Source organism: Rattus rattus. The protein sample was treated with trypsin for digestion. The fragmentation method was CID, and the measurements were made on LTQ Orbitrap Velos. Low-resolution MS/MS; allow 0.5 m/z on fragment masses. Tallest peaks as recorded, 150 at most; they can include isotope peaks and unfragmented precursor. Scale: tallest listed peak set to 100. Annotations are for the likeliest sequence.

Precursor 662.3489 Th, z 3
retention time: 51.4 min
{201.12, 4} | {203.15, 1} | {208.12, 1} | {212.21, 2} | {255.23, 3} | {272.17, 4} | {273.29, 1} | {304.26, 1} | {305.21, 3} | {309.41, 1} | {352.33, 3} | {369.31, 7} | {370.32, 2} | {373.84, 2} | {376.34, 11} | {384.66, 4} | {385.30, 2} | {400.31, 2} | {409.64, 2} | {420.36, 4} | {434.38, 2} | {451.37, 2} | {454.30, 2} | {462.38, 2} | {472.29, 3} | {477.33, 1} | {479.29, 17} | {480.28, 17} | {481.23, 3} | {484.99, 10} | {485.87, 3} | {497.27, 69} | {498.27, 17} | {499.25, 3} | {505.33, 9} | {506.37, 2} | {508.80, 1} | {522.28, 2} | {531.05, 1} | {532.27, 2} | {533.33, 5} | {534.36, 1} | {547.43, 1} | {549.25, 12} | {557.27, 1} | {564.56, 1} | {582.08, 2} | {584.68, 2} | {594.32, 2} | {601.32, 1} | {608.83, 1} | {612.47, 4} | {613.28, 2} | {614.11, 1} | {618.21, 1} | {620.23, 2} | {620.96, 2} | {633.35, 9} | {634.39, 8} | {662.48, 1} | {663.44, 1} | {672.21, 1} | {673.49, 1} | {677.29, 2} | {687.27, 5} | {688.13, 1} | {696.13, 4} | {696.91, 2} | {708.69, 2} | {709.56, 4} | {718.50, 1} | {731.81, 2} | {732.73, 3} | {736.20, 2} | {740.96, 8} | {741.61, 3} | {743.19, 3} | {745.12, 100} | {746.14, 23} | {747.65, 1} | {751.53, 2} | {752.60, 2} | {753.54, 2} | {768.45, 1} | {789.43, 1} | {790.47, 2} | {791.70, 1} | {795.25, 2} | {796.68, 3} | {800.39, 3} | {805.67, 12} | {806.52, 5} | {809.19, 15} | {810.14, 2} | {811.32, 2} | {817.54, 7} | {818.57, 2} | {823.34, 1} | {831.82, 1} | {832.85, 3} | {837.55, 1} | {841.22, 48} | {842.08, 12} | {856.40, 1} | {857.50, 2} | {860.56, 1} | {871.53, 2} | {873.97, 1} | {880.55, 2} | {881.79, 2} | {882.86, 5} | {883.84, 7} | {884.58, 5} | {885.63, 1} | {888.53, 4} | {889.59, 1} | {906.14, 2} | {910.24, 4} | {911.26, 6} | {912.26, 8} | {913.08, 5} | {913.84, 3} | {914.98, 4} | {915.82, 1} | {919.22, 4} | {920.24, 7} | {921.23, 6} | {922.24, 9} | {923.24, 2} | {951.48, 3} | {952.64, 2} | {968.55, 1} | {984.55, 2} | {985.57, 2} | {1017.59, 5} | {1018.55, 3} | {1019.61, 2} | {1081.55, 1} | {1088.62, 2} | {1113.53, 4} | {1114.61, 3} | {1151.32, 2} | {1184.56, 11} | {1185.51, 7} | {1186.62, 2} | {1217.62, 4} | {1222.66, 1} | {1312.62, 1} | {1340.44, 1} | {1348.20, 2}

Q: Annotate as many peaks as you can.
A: 272.17 = y2, 369.31 = y3, 497.27 = y4, 484.99 = y8²⁺, 549.25 = y9²⁺, 740.96 = y13²⁺, 805.67 = y14²⁺, 376.34 = b1, 505.33 = b2, 633.35 = b3, 817.54 = b5, 888.53 = b6, 1017.59 = b7, 1088.62 = b8, 1217.62 = b9, 745.12 = b11²⁺, 809.19 = b12²⁺, 906.14 = b14²⁺, 255.23 = y2-NH3, 479.29 = y4-H2O, 480.28 = y4-NH3, 594.32 = y5-H2O, 370.32 = y3 iso1, 481.23 = y4-NH3 iso1, 498.27 = y4 iso1, 506.37 = b2 iso1, 818.57 = b5 iso1, 889.59 = b6 iso1, 1018.55 = b7 iso1

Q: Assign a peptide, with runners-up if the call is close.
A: [iTRAQ8plex]-AEQLAAEAERDQPPR
Reliability: firm

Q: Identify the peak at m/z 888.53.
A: The peak at m/z 888.53 comes from b6, that is, the first 6 residues (AEQLAA), charge 1+.